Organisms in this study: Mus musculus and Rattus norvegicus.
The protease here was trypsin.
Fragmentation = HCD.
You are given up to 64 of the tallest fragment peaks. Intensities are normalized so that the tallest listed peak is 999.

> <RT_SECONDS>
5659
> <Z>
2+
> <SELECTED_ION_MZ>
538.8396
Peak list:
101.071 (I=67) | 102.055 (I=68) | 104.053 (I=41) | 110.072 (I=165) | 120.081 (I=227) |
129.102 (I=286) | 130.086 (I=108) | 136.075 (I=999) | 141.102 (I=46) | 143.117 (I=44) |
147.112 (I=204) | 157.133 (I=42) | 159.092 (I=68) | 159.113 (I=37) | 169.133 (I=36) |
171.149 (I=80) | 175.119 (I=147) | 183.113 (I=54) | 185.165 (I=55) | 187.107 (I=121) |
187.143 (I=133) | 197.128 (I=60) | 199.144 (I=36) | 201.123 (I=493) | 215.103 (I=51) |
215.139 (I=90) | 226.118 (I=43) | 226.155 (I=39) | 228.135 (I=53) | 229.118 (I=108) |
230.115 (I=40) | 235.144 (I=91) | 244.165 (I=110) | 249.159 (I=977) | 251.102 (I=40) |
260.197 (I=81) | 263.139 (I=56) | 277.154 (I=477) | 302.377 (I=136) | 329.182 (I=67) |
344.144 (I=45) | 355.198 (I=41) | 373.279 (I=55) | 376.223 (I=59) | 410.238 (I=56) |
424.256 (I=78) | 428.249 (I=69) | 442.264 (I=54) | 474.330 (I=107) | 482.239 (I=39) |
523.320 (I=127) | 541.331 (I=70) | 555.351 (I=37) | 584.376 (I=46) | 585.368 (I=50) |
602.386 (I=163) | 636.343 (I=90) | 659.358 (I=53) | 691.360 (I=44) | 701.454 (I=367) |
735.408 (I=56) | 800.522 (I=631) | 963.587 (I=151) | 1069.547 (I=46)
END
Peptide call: LYVVQTLIK
Chance of being right: 0.99
Mods: none
Elemental formula: C52H89N11O13
Theoretical neutral mass: 1075.6641 Da
Mass error: +0.5 ppm
Backbone bonds with an ion: 8 of 8
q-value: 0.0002
Neutral mass: 1075.665 Da
Stretches of unproven order: none
Explained peaks: 101.071 [Imm-Q], 129.102 [y1-H2O], 130.086 [y1-NH3], 136.075 [Imm-Y], 147.112 [y1], 171.149 [VV-CO internal], 187.143 [TL-CO internal], 197.128 [TL-H2O internal], 199.144 [VV internal], 215.139 [TL internal], 228.135 [VQ internal], 230.115 [QT internal], 235.144 [YV-CO internal], 249.159 [a2], 260.197 [y2], 263.139 [YV internal], 277.154 [b2], 329.182 [VQT internal], 373.279 [y3], 376.223 [b3], 428.249 [VVQT internal], 442.264 [VQTL internal], 474.330 [y4], 584.376 [y5-H2O], 602.386 [y5], 701.454 [y6], 800.522 [y7], 963.587 [y8]